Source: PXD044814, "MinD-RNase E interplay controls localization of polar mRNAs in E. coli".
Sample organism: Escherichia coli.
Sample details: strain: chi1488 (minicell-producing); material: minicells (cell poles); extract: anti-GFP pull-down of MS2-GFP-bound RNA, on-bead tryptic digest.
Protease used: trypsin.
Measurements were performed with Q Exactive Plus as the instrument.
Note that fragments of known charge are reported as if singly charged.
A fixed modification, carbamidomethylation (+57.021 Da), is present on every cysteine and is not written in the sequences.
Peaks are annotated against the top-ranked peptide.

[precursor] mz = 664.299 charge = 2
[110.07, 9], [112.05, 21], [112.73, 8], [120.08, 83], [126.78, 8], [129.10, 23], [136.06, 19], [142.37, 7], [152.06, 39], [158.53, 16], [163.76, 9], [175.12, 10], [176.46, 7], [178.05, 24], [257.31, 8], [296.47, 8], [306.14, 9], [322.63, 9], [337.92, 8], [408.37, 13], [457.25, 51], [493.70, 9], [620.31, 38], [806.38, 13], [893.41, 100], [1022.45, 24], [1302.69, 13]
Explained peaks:
mz,ion
175.12,y1 +R
457.25,y4 +PQG
620.31,y5 +Y
806.38,y7 +AD
893.41,y8 +S
1022.45,y9 +E
306.14,b3 +TGF
120.08,immonium F
Hits:
#1 TGFESADYPQGR, 99%
Mods: none
Matched intensity: 56%
Backbone bonds with an ion: 6 of 11
Protein match: Multifunctional CCA protein (cca, Q8XBL4)
Measured neutral mass: 1326.583 Da